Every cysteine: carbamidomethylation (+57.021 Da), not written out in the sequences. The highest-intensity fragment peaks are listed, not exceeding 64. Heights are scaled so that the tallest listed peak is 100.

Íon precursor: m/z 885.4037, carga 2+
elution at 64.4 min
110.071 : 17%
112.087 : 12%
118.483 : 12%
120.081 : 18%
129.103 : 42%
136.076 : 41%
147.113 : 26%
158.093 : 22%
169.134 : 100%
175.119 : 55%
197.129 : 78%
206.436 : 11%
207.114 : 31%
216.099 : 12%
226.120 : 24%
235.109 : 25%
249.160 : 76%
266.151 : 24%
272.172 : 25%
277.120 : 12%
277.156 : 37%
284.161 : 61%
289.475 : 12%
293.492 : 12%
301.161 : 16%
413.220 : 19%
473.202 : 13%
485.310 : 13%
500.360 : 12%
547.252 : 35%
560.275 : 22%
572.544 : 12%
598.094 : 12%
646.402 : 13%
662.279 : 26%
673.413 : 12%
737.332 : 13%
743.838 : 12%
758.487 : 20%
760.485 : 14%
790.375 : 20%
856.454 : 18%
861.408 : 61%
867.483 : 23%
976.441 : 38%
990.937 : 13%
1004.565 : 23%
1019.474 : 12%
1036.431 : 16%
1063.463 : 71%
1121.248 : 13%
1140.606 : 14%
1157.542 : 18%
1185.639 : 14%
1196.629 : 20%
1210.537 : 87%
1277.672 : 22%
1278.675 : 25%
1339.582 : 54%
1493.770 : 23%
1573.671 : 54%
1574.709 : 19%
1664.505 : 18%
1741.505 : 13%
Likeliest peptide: PVSFEFSDAKDENER (prob. 99%)
Elemental formula: C76H112N20O29 | Monoisotopic mass: 1768.7904 Da | Precursor mass error: +1.4 ppm | Intensity explained: 54% | Protein match: Microtubule-associated protein 1B (MAP1B, P46821) | Precursor neutral mass: 1768.793 Da | Order not shown by the fragments: P1-V2, E12-E14
Annotation: {"immonium R-17": 112.087, "immonium F": 120.081, "y1-17": 158.093, "a2": 169.134, "y1": 175.119, "b2": 197.129, "int. SF-28": 207.114, "int. SF": 235.109, "b3-18": 266.151, "int. FE": 277.120, "b3": 284.161, "b4-18": 413.220, "y4": 547.252, "b5": 560.275, "y5": 662.279, "y12^2": 743.838, "y6": 790.375, "y7": 861.408, "y8": 976.441, "y9": 1063.463, "y10": 1210.537, "y11": 1339.582, "y13": 1573.671}

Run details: Sampled organism(s): Homo sapiens. Dissociation method: HCD.